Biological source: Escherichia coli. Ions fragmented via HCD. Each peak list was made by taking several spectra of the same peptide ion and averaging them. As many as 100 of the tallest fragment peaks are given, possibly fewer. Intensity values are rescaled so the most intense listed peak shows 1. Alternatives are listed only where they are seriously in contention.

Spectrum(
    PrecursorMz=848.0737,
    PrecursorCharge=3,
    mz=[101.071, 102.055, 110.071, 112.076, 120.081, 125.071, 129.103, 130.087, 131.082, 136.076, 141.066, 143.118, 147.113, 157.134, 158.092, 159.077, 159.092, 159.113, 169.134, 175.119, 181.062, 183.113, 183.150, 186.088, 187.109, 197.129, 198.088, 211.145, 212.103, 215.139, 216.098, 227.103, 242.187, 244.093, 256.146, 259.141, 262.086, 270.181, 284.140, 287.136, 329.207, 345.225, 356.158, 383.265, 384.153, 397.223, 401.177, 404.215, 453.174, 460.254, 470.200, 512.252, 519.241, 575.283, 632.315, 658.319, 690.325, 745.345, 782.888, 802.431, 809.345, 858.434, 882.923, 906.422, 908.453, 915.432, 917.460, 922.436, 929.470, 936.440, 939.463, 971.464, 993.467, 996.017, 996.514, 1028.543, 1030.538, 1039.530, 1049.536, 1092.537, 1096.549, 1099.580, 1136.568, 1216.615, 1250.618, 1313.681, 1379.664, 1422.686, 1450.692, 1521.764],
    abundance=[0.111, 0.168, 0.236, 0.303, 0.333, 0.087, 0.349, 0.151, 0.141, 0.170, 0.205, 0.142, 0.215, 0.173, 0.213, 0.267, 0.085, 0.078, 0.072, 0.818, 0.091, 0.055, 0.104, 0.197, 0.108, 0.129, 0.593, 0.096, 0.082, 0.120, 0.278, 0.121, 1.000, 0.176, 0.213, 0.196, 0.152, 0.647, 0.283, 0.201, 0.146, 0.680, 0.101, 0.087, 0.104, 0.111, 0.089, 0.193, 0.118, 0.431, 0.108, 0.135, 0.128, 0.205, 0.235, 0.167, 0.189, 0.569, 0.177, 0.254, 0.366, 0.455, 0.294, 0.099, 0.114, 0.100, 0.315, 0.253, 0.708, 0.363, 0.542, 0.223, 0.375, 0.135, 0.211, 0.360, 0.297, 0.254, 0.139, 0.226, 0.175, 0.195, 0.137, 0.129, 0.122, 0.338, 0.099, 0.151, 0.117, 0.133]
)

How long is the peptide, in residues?
A total of 25 residues.

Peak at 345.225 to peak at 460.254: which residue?
The difference is 115.029, which corresponds to aspartate (D), residue mass 115.027.

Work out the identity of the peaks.
- 175.119: y1 +R
- 345.225: y3 +AV
- 460.254: y4 +D
- 575.283: y5 +D
- 809.345: y7 +SM[+15.9949]
- 922.436: y8 +L
- 993.467: y9 +A
- 1092.537: y10 +V
- 971.464: y18^2+
- 159.077: b2 +AS
- 216.098: b3 +G
- 287.136: b4 +A
- 401.177: b5 +N
- 936.440: b10
- 1049.536: b11 +L
- 1136.568: b12 +S
- 1250.618: b13 +N
- 1379.664: b14 +E
- 1450.692: b15 +A
- 158.092: y1-NH3
- 658.319: y6-CH4SO
- 745.345: y7-CH4SO
- 858.434: y8-CH4SO
- 929.470: y9-CH4SO
- 1028.543: y10-CH4SO
- 1099.580: y11-CH4SO
- 906.422: y17-NH3^2+
- 939.463: y18-CH4SO^2+
- 141.066: b2-H2O
- 198.088: b3-H2O
- 384.153: b5-NH3
- 470.200: b6-H2O
- 131.082: a2
- 259.141: a4
- 908.453: a10
- 1422.686: a15
- 102.055: immonium E

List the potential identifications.
ASGANSILAELSNEAVALSM[+15.9949]DDAVR plus a sodium ion in place of a proton (+21.982 Da), site not determined 99%

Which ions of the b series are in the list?
b2, b3, b4, b5, b10, b11, b12, b13, b14 and b15.